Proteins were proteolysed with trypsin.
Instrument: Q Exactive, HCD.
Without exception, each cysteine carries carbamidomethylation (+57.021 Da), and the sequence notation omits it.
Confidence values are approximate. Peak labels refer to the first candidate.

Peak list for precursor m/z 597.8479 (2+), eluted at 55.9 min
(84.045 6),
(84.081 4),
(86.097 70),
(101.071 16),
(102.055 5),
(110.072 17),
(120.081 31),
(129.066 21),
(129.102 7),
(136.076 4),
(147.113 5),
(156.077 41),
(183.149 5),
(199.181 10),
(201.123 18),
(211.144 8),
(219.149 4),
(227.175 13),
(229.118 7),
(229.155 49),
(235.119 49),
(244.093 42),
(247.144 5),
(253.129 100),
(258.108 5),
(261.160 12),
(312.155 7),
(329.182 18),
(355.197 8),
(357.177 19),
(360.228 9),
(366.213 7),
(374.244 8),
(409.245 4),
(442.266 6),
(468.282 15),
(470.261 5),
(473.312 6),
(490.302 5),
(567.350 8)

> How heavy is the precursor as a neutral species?
1193.681 Da, obtained as 2 × (m/z − 1.00728).

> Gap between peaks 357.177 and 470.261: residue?
The separation is 113.084, consistent with leucine or isoleucine (L/I) at residue mass 113.084.

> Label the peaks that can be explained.
156.077 -> y1, 253.129 -> y2, 366.213 -> y3, 129.066 -> b2, 244.093 -> b3, 357.177 -> b4, 470.261 -> b5, 235.119 -> y2-H2O, 101.071 -> a2, 329.182 -> a4, 442.266 -> a5, 183.149 -> int(IP-CO), 199.181 -> int(IL-CO), 201.123 -> int(DI-CO), 211.144 -> int(IP), 219.149 -> int(FV-CO), 227.175 -> int(IL), 229.118 -> int(DI), 247.144 -> int(FV), 261.160 -> int(IF), 360.228 -> int(IFV), 374.244 -> int(LIF), 473.312 -> int(LIFV), 86.097 -> imm. L/I, 110.072 -> imm. H, 120.081 -> imm. F

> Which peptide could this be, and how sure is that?
GADILIFVIPH
Certainty: 0.99

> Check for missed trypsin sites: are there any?
Missed sites: 0.

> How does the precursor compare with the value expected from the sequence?
Expected m/z 597.8477; deviation +0.3 ppm.